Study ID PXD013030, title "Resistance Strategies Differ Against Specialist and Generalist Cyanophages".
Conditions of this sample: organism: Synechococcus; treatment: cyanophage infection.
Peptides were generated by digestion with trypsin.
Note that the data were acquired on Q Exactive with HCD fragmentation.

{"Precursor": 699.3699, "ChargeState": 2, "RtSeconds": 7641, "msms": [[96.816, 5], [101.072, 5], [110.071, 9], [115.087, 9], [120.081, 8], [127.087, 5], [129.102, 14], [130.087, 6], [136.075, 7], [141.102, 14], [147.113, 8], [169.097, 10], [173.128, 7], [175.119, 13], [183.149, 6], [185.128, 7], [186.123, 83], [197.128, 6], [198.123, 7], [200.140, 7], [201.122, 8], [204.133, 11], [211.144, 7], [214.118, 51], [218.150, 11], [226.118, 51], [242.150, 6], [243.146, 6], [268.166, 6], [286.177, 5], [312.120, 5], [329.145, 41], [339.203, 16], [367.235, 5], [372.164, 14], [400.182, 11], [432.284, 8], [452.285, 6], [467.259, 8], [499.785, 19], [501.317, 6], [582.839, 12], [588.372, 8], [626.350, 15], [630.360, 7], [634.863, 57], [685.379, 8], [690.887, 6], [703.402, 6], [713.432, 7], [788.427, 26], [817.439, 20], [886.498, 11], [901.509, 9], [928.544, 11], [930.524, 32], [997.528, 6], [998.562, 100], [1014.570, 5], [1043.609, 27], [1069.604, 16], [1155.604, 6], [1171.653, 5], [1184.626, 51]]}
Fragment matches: int AP-CO at 141.102 | int AP at 169.097 | int LS-CO at 173.128 | y1 at 175.119 | int PL-CO at 183.149 | int AI at 185.128 | a2 at 186.123 | int LS at 201.122 | int PL at 211.144 | b2 at 214.118 | b3-NH3 at 312.120 | b3 at 329.145 | b4 at 400.182 | y10(2+) at 499.785 | y5 at 501.317 | y6 at 630.360 | y8 at 788.427 | y9 at 901.509 | y10 at 998.562 | y11 at 1069.604 | y12 at 1184.626
Best hit: NVDAPLSAEAAAIR - very high
Modifications: none | Chemical formula: C59H100N18O21 | Error: -4.1 ppm | Intensity explained: 50% | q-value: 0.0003 | Observed mass: 1396.725 Da | Order taken from the database: N1-V2, S7-A8, A10-I13